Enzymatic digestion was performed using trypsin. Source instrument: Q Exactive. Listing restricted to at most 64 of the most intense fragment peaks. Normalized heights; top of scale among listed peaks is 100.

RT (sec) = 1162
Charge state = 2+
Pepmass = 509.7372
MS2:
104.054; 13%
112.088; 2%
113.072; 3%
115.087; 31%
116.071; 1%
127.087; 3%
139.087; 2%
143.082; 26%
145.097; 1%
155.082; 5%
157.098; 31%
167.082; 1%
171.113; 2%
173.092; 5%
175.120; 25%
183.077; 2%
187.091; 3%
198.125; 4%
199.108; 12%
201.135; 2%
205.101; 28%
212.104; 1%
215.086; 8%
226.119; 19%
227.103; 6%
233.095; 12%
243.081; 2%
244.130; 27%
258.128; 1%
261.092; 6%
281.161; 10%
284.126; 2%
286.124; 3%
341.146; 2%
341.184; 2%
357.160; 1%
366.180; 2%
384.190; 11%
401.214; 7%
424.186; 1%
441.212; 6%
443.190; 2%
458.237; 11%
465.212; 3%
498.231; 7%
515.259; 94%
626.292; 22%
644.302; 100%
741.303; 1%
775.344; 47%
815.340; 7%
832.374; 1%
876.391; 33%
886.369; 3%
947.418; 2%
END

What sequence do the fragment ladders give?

Precursor: m/z 509.7372; charge: 2+; neutral mass: 1017.460 Da.

y series read C-terminus first; origin at water plus a proton (19.018):
y1 175.120: +156.102 = R
y3 401.214: +226.094 = a mass that would fit E + P
y4 458.237: +57.023 = G
y5 515.259: +57.022 = G
y6 644.302: +129.043 = E
y7 775.344: +131.042 = M
y8 876.391: +101.047 = T
From the last y ion to the intact peptide (MH+): 142.08 = tentatively A + A

The b series goes from the N-terminus, and its starting value is a proton (1.007):
b2 143.082: +142.075 = tentatively A + A
b3 244.130: +101.048 = T

These steps get as far as [142.075]TMEGG[226.094]R, leaving the gaps open.

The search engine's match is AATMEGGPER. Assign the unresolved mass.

AA accounts for the 142.075 gap (calc. 142.074).
PE accounts for the 226.094 gap (calc. 226.095).
Peptide mass: 1017.455 Da (calculated).

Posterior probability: 0.99
Peaks accounted for: 104.054 = imm. M | 112.088 = imm. R-17 | 115.087 = a2 | 127.087 = internal-GP-28 | 143.082 = b2 | 145.097 = internal-AT-28 | 155.082 = internal-GP | 173.092 = internal-AT | 175.120 = y1 | 199.108 = internal-PE-28 | 205.101 = internal-TM-28 | 212.104 = internal-GGP | 215.086 = internal-TM-18 | 226.119 = b3-18 | 227.103 = internal-PE | 233.095 = internal-TM | 243.081 = internal-ME-18 | 244.130 = b3 | 261.092 = internal-ME | 284.126 = internal-GPE | 341.146 = internal-EGGP | 357.160 = b4-18 | 384.190 = y3-17 | 401.214 = y3 | 441.212 = y4-17 | 458.237 = y4 | 465.212 = y9-18^2 | 498.231 = y5-17 | 515.259 = y5 | 626.292 = y6-18 | 644.302 = y6 | 775.344 = y7 | 876.391 = y8